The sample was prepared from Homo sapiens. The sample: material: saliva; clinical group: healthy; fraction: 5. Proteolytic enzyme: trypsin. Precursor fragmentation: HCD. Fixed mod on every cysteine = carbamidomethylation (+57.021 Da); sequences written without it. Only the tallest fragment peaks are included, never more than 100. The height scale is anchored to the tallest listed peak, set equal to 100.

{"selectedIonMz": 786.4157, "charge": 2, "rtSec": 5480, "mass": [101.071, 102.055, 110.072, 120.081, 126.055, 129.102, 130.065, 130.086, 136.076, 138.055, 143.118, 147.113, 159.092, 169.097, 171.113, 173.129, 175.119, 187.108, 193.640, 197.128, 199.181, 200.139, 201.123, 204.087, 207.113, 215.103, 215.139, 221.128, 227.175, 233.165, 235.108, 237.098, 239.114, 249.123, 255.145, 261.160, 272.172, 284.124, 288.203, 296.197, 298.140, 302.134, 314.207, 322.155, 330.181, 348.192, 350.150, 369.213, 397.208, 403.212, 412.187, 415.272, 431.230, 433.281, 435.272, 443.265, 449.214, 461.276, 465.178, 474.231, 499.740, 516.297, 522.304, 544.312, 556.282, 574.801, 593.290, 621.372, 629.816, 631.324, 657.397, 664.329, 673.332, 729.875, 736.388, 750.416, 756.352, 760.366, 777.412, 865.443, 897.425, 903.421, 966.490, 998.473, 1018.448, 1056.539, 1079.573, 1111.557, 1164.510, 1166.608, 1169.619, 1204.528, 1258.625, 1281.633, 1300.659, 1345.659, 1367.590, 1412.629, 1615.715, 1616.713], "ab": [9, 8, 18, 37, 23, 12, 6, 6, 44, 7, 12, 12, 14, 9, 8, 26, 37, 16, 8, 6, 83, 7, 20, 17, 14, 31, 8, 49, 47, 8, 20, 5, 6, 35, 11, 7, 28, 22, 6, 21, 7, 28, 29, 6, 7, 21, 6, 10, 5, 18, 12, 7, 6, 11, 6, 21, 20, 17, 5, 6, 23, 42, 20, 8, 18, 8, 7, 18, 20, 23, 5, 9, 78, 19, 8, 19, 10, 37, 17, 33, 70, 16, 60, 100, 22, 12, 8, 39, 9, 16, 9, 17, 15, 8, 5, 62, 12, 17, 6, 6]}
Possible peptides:
1) LISFLTHEDIMPR (near certain)
Calculated monoisotopic mass: 1570.8177 Da
Precursor error: -0.6 ppm
Explained intensity: 59%
From protein: Sterile alpha motif domain-containing protein 9 (SAMD9, Q5K651)
Residues: 524-536
Measured neutral mass: 1570.817 Da
Fragment annotation: y8 at 998.473, a2 at 199.181, y11++ at 673.332, y7 at 897.425, y11 at 1345.659, b2 at 227.175, y4 at 516.297, y9 at 1111.557, y1 at 175.119, immonium F at 120.081, y6 at 760.366, b3 at 314.207, y2 at 272.172, internal IS-CO at 173.129, y8++ at 499.740, y5 at 631.324, internal ISF at 348.192, b4-H2O at 443.265, b3-H2O at 296.197, y10++ at 629.816, y7++ at 449.214, internal SF at 235.108, internal IS at 201.123, y12++ at 729.875, immonium H at 110.072, y9++ at 556.282, y3 at 403.212, b4 at 461.276, precursor-H2O++ at 777.412, y10 at 1258.625, internal SF-CO at 207.113, b9 at 1056.539, y2-NH3 at 255.145, a4 at 433.281, y11-H2O++ at 664.329, b10 at 1169.619, internal LT at 215.139, internal FL-CO at 233.165, immonium E at 102.055, internal ISF-H2O at 330.181, internal FL at 261.160, internal TH at 239.114, internal LT-H2O at 197.128, b6-H2O at 657.397, b11 at 1300.659